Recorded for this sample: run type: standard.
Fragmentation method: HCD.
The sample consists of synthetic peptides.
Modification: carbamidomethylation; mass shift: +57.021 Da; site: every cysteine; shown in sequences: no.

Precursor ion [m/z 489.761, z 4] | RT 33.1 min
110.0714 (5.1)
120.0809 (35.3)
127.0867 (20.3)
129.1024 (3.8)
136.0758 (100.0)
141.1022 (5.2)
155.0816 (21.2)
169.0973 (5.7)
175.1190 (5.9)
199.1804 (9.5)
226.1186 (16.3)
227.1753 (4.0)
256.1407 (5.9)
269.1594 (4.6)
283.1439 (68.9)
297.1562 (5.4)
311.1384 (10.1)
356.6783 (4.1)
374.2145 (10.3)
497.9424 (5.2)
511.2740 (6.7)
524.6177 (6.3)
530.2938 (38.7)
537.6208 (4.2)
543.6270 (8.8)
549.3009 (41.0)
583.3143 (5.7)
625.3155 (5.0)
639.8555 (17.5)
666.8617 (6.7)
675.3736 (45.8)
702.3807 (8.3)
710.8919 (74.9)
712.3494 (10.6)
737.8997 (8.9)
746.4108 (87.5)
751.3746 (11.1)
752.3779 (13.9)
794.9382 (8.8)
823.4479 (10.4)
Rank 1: YFGPAAALRSPLSNHAQR
ID confidence: 0.99
Monoisotopic mass: 1955.0126 Da
Intensity explained: 91%
Bonds covered: 12 of 17
Precursor neutral mass: 1955.015 Da
What each peak is:
110.0714 (5.1) "imm H"
120.0809 (35.3) "imm F"
127.0867 (20.3) "internal GP-CO"
129.1024 (3.8) "?"
136.0758 (100.0) "imm Y"
141.1022 (5.2) "internal PA-CO"
155.0816 (21.2) "internal GP"
169.0973 (5.7) "internal PA"
175.1190 (5.9) "y1"
199.1804 (9.5) "?"
226.1186 (16.3) "internal GPA"
227.1753 (4.0) "?"
256.1407 (5.9) "y4++"
269.1594 (4.6) "?"
283.1439 (68.9) "a2"
297.1562 (5.4) "internal GPAA"
311.1384 (10.1) "b2"
356.6783 (4.1) "y6++"
374.2145 (10.3) "y3"
497.9424 (5.2) "y14+++"
511.2740 (6.7) "y4"
524.6177 (6.3) "?"
530.2938 (38.7) "y15+++"
537.6208 (4.2) "?"
543.6270 (8.8) "?"
549.3009 (41.0) "y16+++"
583.3143 (5.7) "y10++"
625.3155 (5.0) "y5"
639.8555 (17.5) "y11++"
666.8617 (6.7) "y12-NH3++"
675.3736 (45.8) "y12++"
702.3807 (8.3) "y13-NH3++"
710.8919 (74.9) "y13++"
712.3494 (10.6) "y6"
737.8997 (8.9) "y14-NH3++"
746.4108 (87.5) "y14++"
751.3746 (11.1) "?"
752.3779 (13.9) "?"
794.9382 (8.8) "y15++"
823.4479 (10.4) "y16++"